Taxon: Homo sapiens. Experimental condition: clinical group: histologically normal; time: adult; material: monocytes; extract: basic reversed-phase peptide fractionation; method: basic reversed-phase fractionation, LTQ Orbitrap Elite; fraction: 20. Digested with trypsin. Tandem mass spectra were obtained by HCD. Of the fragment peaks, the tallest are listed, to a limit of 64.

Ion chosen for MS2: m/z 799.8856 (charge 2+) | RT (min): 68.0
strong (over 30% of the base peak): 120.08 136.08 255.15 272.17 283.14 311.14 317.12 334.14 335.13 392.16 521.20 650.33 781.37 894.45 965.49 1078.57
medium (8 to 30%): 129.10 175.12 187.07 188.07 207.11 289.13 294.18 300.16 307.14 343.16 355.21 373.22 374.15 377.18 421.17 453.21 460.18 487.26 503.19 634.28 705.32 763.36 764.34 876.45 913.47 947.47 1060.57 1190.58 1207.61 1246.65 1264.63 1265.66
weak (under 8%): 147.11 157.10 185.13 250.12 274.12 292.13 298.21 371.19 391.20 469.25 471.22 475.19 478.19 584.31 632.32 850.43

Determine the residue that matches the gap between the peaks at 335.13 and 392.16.
A gap of 57.03 fits glycine (G), residue mass 57.02.

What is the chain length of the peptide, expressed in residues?
It contains 14 residues.

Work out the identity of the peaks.
120.08 imm(F); 136.08 imm(Y); 175.12 y1; 185.13 internal LA; 187.07 internal GE; 188.07 b2; 255.15 y2-NH3; 272.17 y2; 274.12 internal SFG-H2O; 292.13 internal SFG; 298.21 internal LAL; 300.16 internal GEL; 307.14 a3; 317.12 b3-H2O; 334.14 internal FGE; 335.13 b3; 355.21 y3-H2O; 371.19 internal GELA; 373.22 y3; 374.15 b4-H2O; 392.16 b4; 421.17 internal SFGE; 469.25 y4-H2O; 487.26 y4; 503.19 b5-H2O; 521.20 b5; 632.32 y5-H2O; 634.28 b6; 650.33 y5; 705.32 b7; 763.36 y6-H2O; 764.34 y6-NH3; 781.37 y6; 894.45 y7; 947.47 y8-H2O; 965.49 y8; 1060.57 y9-H2O; 1078.57 y9; 1190.58 y10-NH3; 1207.61 y10; 1264.63 y11

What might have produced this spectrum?
[Carbamyl]-GSFGELALMYNTPR [secure, 99%]

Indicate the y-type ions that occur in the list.
y1, y2, y3, y4, y5, y6, y7, y8, y9, y10 and y11.

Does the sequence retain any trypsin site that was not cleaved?
Missed cleavages: none.

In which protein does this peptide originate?
cAMP-dependent protein kinase type II-alpha regulatory subunit (PRKAR2A, P13861), residues 204 to 217 (not unique: other genes encoding it, 1).

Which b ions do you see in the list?
b2, b3, b4, b5, b6 and b7.